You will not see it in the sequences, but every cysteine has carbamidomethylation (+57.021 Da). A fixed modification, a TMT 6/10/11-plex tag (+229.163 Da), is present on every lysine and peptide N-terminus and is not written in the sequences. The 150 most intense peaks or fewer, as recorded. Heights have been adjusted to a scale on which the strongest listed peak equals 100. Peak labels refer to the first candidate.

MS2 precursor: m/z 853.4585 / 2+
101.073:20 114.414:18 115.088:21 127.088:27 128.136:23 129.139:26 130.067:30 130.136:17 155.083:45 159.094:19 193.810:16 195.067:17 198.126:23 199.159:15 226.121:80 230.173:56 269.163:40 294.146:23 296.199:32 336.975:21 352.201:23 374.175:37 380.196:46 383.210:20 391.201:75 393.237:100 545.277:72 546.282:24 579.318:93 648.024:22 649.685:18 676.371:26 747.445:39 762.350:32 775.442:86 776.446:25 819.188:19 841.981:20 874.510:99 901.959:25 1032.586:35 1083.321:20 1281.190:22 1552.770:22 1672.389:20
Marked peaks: 294.15 -> y2 +QF, 391.20 -> y3 +P, 545.28 -> y5 +PG, 393.24 -> b1 +Y, 579.32 -> b2 +W, 676.37 -> b3 +P, 775.44 -> b4 +V, 874.51 -> b5 +V, 374.18 -> y3-NH3, 747.45 -> a4, 127.09 -> int(PG-CO), 155.08 -> int(PG), 198.13 -> int(PQ-CO), 226.12 -> int(PQ), 296.20 -> int(PVV), 380.20 -> int(PGPQ), 383.21 -> int(WPV), 101.07 -> Imm-Q, 159.09 -> Imm-W, 230.17 -> whole tag, 128.14 -> reporter, 129.14 -> reporter, 130.14 -> reporter, 546.28 -> y5 13C, 776.45 -> b4 13C
Proposed peptide: YWPVVWTPGPQF
Chance of being right: 99%
PTMs: only the fixed ones; Formula: C84[13C]4H117N16[15N]O18; Calculated monoisotopic mass: 1704.8867 Da; Precursor error: +9.2 ppm; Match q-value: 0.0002; Protein: non-specific serine/threonine protein kinase (Csnk1e, Q3TYE1); Position in protein: 357-368; Order not shown by the fragments: W6-T7, P8-G9, Q11-F12

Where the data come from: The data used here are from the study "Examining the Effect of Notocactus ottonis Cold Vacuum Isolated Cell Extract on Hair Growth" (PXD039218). The sample: organism: Mus musculus; material: skin; treatment: vehicle (propylene glycol, ethanol, water); time: 1 week; fraction: 4. The protein sample was treated with trypsin for digestion. For these measurements the instrument was Q Exactive and fragmentation was done by HCD.